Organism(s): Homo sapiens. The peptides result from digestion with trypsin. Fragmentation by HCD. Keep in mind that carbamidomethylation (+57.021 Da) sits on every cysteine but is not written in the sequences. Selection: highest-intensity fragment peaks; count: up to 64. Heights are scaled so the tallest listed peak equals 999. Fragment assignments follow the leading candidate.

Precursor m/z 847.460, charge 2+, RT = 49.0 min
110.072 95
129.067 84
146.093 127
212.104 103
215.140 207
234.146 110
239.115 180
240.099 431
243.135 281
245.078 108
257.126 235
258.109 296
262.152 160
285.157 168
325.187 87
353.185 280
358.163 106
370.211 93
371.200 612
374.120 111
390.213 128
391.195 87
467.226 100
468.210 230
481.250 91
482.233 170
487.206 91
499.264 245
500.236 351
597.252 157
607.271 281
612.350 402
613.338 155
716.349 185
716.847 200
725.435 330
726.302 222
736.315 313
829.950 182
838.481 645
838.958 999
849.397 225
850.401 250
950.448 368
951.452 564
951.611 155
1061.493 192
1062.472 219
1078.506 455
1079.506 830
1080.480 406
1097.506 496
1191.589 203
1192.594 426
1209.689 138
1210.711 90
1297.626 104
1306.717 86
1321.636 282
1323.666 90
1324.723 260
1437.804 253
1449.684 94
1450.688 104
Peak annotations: 234.15 y2 | 371.20 y3 | 499.26 y4 | 612.35 y5 | 725.44 y6 | 951.61 y8 | 1209.69 y10 | 1324.72 y11 | 1437.80 y12 | 257.13 b2 | 370.21 b3 | 481.25 y4-H2O | 482.23 y4-NH3 | 1306.72 y11-H2O | 239.12 b2-H2O | 240.10 b2-NH3 | 353.19 b3-NH3 | 467.23 b4-H2O | 468.21 b4-NH3 | 597.25 b5-NH3 | 726.30 b6-NH3 | 838.96 prec-NH3(2+) | 358.16 LDE internal | 374.12 DEQ(deam) internal | 487.21 LDEQ(deam) internal | 110.07 immonium H
Proposed peptide: QQLDEQ(deam)ILLLQHSK
Confidence: confident, 99%
Mods: deamidation on Q6
Matched intensity: 39%
Protein's organism: Homo sapiens
Order not fixed by the main ion series: E5-Q6, S13-K14